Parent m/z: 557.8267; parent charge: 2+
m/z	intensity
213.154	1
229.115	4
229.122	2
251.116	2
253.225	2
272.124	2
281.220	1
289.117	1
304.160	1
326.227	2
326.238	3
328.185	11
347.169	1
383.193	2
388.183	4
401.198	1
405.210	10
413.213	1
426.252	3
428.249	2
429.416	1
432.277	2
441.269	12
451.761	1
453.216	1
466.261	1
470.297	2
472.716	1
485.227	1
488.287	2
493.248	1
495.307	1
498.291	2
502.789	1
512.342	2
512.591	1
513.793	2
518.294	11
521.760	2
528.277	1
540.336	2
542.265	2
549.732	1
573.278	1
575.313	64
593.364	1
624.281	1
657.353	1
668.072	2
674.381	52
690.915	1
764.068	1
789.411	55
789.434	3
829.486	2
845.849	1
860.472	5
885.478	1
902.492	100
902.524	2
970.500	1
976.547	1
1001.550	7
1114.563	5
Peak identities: 272.12 internal DVG, 304.16 y2, 328.19 internal VLD, 388.18 y3-NH3, 405.21 y3, 441.27 b4, 512.34 a5, 518.29 y4, 540.34 b5, 575.31 y5, 657.35 y6-NH3, 674.38 y6, 789.41 y7, 902.49 y8, 1001.55 y9
Sequence: LVLDVGITER
Match probability: 99%
Also possible: -
Modifications: none; Formula: C49H87N13O16; Theoretical neutral mass: 1113.6394 Da; Error: -0.5 ppm; Bonds covered: 8 of 9; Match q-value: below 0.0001; Taxon: Caulobacter vibrioides; Neutral mass: 1113.639 Da; Order not fixed by the main ion series: E9-R10

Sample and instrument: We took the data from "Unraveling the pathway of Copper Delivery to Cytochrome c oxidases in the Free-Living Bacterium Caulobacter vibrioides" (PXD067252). Sample from Caulobacter vibrioides NA1000. Sample conditions: strain: NA1000; material: whole cells. Protein cleavage by trypsin. MS/MS acquired on timsTOF Pro.